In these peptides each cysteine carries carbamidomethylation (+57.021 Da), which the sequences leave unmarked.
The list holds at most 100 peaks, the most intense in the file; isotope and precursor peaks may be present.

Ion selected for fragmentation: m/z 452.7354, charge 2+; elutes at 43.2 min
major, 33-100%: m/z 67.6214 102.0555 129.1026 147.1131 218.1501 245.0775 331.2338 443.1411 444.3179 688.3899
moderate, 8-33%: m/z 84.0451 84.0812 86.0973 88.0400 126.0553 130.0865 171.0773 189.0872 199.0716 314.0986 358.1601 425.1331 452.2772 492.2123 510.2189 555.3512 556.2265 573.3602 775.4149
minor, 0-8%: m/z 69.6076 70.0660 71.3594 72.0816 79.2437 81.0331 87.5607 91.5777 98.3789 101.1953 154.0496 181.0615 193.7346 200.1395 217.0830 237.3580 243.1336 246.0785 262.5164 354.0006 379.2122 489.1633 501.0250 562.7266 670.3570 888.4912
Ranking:
* ESDELIAK | high, 99%
Theoretical neutral mass: 903.4549 Da
Mass error: +1.5 ppm
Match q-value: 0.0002
Neutral mass: 903.456 Da
Stretches of unproven order: none
Identified fragments: 147.1131 = y1, 218.1501 = y2, 331.2338 = y3, 444.3179 = y4, 573.3602 = y5, 688.3899 = y6, 775.4149 = y7, 217.0830 = b2, 129.1026 = y1-H2O, 130.0865 = y1-NH3, 200.1395 = y2-H2O, 555.3512 = y5-H2O, 379.2122 = y7-H2O(2+), 199.0716 = b2-H2O, 314.0986 = b3-H2O, 443.1411 = b4-H2O, 556.2265 = b5-H2O, 102.0555 = a1, 189.0872 = a2, 243.1336 = internal EL, 245.0775 = internal DE, 358.1601 = internal DEL, 84.0451 = imm E-H2O, 84.0812 = imm K-NH3, 86.0973 = imm L/I, 88.0400 = imm D, 246.0785 = internal DE+i

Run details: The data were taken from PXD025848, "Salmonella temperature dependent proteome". Sample organism: Salmonella enterica subsp. enterica serovar Typhimurium str. 14028S. Sample details: strain: 14028s (NCTC 12023); genotype: wild type; material: whole cell lysate; treatment: growth temperature 20 °C; medium: LB medium. Proteolysis was carried out with trypsin. The instrument used was Q Exactive.